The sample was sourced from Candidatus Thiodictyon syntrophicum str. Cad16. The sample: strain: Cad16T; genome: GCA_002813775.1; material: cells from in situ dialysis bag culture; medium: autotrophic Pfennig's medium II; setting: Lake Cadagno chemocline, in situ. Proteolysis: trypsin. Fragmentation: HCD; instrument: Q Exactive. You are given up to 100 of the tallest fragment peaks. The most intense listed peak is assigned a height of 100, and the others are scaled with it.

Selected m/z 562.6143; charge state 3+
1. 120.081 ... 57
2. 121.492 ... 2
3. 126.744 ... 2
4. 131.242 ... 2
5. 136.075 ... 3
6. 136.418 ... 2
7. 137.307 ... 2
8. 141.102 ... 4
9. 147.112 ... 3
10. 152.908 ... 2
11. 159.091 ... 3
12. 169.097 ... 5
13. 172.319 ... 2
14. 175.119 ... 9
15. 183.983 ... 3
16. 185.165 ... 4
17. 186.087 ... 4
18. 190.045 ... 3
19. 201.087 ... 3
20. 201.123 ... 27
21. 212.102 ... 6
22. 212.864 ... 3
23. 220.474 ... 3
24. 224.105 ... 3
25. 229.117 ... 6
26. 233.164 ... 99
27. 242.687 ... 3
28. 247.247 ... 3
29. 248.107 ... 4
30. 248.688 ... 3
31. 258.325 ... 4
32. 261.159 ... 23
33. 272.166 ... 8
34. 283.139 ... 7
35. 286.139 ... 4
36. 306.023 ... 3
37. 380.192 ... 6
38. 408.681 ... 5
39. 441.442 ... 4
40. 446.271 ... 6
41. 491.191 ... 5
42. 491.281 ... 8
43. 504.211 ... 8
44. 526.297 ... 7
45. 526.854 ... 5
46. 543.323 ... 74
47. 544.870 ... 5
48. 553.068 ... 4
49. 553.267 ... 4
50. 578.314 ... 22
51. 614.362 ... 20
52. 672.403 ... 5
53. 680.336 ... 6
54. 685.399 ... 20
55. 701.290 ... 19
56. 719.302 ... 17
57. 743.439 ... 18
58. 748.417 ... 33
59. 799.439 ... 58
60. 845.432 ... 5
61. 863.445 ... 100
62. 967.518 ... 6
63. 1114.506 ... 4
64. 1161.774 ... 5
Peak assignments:
| m/z | ion |
|---|---|
| 175.119 | y1 |
| 446.271 | y4 |
| 543.323 | y5 |
| 272.166 | y5^2+ |
| 614.362 | y6 |
| 685.399 | y7 |
| 799.439 | y8 |
| 229.117 | b2 |
| 504.211 | b5 |
| 719.302 | b7 |
| 526.297 | y5-NH3 |
| 701.290 | b7-H2O |
| 201.123 | a2 |
| 283.139 | internal NPA |
Peptide: DIM(+15.99)GATNPANAAPGTIR - secure, 99%
Chemical formula: C69H116N22O25S | Calculated mass: 1684.8203 Da | Intensity explained: 35% | Order not shown by the fragments: D1-I2, M3-A5, T6-N7, P8-A9, G14-I16